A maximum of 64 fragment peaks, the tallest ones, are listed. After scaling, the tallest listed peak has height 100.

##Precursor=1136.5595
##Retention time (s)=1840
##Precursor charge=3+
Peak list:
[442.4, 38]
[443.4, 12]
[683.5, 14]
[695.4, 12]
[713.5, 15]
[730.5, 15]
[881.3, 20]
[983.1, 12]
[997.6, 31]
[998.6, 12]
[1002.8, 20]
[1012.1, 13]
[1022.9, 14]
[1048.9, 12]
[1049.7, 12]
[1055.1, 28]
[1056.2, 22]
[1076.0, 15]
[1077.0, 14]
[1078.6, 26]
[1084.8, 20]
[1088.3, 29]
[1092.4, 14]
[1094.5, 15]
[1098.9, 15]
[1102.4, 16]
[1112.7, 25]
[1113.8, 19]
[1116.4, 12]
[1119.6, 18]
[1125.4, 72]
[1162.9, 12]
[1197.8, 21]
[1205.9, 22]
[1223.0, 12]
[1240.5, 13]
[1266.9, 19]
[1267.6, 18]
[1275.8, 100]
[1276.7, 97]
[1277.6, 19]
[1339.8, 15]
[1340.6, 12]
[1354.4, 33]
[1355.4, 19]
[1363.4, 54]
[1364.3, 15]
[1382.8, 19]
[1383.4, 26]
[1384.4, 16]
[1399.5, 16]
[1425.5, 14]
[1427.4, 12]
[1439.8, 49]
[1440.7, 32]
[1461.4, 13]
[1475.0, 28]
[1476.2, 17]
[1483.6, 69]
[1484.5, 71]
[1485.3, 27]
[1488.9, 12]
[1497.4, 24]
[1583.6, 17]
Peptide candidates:
- NQTADLSKPGSAESWSWHNAKDAQDQIPVVK: near certain
Formula: C148H227N43O50
Calculated mass: 3406.6542 Da
Matched intensity: 44%
Bonds covered: 14 of 30
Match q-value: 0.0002
Protein: Lengsin (Lgsn, Q7TT51)
Protein positions: 59-89
Taxon: Rattus norvegicus
Neutral mass: 3406.657 Da
Assigned peaks: 442.4: y4, 683.5: y6, 997.6: y9, 1112.7: y10, 1240.5: y11, 1119.6: y19²⁺, 1275.8: y23²⁺, 1339.8: y24²⁺, 1383.4: y25²⁺, 1439.8: y26²⁺, 1497.4: y27²⁺, 1583.6: y29²⁺, 1098.9: y30³⁺, 730.5: b7, 1084.8: b20²⁺, 1363.4: b25²⁺, 1427.4: b26²⁺, 1483.6: b27²⁺, 983.1: b18-H2O²⁺, 1354.4: b25-H2O²⁺, 713.5: y13²⁺ or b7-NH3, 1055.1: y18²⁺ or b29³⁺, 443.4: y4 13C, 998.6: y9 13C, 1113.8: y10 13C

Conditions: Material from Rattus norvegicus was analysed. Sample details: strain: Brown Norway; material: retina. Digest: trypsin. Instrument: LTQ Orbitrap Velos. Fragment masses are of low resolution, good to about 0.5 m/z.